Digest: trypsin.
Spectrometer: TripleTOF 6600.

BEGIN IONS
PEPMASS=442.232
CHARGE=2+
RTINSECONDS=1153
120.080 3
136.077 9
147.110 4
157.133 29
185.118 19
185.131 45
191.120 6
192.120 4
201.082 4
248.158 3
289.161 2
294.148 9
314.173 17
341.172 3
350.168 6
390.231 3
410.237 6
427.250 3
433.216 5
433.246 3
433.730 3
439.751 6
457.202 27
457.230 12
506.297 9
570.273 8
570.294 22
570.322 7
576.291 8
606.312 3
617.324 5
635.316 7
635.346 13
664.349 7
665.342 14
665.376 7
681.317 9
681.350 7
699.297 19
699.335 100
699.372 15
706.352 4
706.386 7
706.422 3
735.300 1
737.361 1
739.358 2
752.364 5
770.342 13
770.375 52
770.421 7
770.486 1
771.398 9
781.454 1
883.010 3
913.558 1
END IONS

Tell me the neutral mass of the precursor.
The value is 882.449 Da, the product of (m/z − 1.00728) and 2.

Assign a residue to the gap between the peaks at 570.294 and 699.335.
For a gap of 129.041, the match is glutamate (E), with residue mass 129.043.

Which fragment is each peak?
y1 +K = 147.110, y2 +M[Oxidation] = 294.148, y4 +LY = 570.294, y5 +E = 699.335, y5^2 = 350.168, y6 +A = 770.375, b2 +LA = 185.131, b3 +E = 314.173, b4 +L = 427.250, b6 +YM[Oxidation] = 737.361, y4-64 = 506.297, y5-18 = 681.317, y5-18^2 = 341.172, y6-18 = 752.364, a2 = 157.133, Imm-Y = 136.077

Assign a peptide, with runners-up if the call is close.
LAELYM[Oxidation]K
Estimated confidence: 99%

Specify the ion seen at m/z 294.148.
The ion y2 gives the peak at m/z 294.148; it corresponds to the last 2 residues (MK), charge 1+.